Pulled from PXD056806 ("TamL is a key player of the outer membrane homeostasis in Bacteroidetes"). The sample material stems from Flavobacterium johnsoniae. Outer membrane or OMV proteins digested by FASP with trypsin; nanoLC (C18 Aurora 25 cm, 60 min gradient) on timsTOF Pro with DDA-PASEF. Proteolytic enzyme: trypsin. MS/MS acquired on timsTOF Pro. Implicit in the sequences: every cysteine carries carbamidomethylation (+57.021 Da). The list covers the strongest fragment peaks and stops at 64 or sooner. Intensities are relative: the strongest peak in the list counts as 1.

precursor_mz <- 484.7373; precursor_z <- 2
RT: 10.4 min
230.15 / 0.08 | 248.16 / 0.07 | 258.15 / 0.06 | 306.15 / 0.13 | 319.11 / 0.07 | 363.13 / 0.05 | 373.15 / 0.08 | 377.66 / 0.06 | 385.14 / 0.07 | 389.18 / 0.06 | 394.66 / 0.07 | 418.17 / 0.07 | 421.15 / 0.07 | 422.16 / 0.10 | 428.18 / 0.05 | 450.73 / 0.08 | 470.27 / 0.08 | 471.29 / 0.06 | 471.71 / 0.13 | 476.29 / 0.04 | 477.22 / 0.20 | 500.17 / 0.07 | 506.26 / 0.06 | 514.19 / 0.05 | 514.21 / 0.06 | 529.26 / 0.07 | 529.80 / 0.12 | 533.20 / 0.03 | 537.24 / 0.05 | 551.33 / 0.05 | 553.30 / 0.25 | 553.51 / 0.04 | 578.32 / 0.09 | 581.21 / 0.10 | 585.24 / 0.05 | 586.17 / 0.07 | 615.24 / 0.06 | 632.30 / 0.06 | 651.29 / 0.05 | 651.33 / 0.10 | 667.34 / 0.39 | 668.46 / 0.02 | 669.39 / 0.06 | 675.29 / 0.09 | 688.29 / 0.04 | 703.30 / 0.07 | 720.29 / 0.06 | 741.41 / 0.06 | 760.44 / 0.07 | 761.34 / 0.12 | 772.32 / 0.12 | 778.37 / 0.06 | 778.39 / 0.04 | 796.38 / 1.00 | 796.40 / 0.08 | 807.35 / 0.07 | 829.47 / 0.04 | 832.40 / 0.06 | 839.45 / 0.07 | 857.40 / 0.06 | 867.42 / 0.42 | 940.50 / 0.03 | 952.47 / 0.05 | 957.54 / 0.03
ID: TAENGFTTK (confidence 0.99)
Molecular formula: C41H65N11O16
Bonds covered: 5 of 8
Source protein: beta-N-acetylhexosaminidase (SAMN05444388_102381, A0A1M5J4G6)
Location: 726-734
Order not fixed by the main ion series: G5-T7, T8-K9
Ions assigned:
230.15	y(2)-H2O
248.16	y(2)
306.15	int GFT
553.30	y(5)
667.34	y(6)
703.30	b(7)-H2O
778.37	y(7)-H2O
796.38	y(7)
867.42	y(8)